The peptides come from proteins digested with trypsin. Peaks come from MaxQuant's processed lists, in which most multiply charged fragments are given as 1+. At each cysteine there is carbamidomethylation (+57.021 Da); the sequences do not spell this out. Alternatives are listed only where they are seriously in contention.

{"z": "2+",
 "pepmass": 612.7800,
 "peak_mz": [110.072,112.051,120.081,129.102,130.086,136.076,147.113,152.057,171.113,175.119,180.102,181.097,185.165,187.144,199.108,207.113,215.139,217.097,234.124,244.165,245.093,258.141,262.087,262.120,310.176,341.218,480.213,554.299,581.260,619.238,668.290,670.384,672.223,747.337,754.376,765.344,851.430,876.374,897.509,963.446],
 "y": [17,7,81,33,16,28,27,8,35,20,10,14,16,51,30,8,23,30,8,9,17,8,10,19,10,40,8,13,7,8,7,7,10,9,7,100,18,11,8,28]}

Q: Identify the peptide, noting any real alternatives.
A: FNPTPSTSMDK
How sure: 0.99
Close rivals: n/a

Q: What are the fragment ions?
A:
imm. F	120.081
y1-H2O	129.102
y1-NH3	130.086
y1	147.113
a2	234.124
b2-NH3	245.093
b2	262.120
y4	480.213
y5	581.260
internal-PSTSMD	619.238
y6	668.290
y7-H2O	747.337
y7	765.344
y9	963.446

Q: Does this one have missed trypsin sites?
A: No missed cleavages.

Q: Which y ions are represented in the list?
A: y1, y4, y5, y6, y7 and y9.

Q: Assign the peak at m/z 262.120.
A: Ion b2 is the peak at m/z 262.120: the first 2 residues (FN), charge 1+.

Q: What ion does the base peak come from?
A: mz=765.344; ion=y7; description=the last 7 residues (PSTSMDK), charge 1+